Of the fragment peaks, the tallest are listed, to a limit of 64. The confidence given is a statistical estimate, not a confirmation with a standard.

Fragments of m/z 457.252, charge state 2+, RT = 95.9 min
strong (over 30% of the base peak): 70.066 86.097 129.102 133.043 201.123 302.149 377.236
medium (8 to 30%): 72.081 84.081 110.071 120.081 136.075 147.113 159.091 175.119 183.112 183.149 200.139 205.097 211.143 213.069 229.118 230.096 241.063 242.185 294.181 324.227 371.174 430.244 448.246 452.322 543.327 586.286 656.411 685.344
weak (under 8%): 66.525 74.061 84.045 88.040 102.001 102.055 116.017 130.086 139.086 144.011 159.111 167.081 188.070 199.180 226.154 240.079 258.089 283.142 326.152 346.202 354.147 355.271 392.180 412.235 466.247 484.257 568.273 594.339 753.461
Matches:
1. PLC(cam)LSPAR (90%)
Mods: carbamidomethylation on C3
Calculated mass: 912.4851 Da
Backbone bonds with an ion: 4 of 7
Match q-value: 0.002
Precursor neutral mass: 912.489 Da
Assignments: {"86.10": "imm. L/I", "70.07": "imm. P", "133.04": "imm. C(cam)", "371.17": "b3", "448.25": "p-18^2+", "685.34": "y6-18", "430.24": "y4", "183.15": "a2", "211.14": "b2", "543.33": "y5", "175.12": "y1", "484.26": "b4", "466.25": "b4-18", "412.24": "y4-18"}

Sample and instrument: The sample material stems from Mus musculus. Sample details: material: whole brain; genotype: wild type (Grb2 fl/fl control). Protein digestion was performed with trypsin. Data were collected with HCD fragmentation on Q Exactive Plus.